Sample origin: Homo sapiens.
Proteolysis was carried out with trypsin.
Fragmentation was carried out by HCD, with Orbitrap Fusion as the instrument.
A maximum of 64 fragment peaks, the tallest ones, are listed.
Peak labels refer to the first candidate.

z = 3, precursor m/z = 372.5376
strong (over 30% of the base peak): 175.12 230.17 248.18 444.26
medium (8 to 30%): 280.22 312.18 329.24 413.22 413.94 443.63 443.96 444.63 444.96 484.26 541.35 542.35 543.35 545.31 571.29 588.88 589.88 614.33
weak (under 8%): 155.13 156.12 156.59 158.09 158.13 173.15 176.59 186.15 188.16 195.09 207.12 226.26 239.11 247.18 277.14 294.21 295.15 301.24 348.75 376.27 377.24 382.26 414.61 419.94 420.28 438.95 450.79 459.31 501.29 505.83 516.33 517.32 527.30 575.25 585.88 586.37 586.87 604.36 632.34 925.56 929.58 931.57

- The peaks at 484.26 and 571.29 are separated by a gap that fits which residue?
  The gap comes to 87.03. The residue that fits is serine (S), residue mass 87.03.

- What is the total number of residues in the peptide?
  8 residues long.

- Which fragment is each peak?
  175.12: y1, 312.18: y2, 156.59: y2^2, 413.22: y3, 207.12: y3^2, 484.26: y4, 571.29: y5, 329.24: b1, 444.26: b2, 545.31: b3, 632.34: b4, 158.09: y1-17, 295.15: y2-17, 277.14: y5-18^2, 527.30: b3-18, 614.33: b4-18, 301.24: a1, 517.32: a3, 230.17: intact tag

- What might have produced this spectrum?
  (tmt)-VDTSATHR
Conf.: almost certain, 99%
Lower-ranked matches: none found

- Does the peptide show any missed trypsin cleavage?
  None were missed.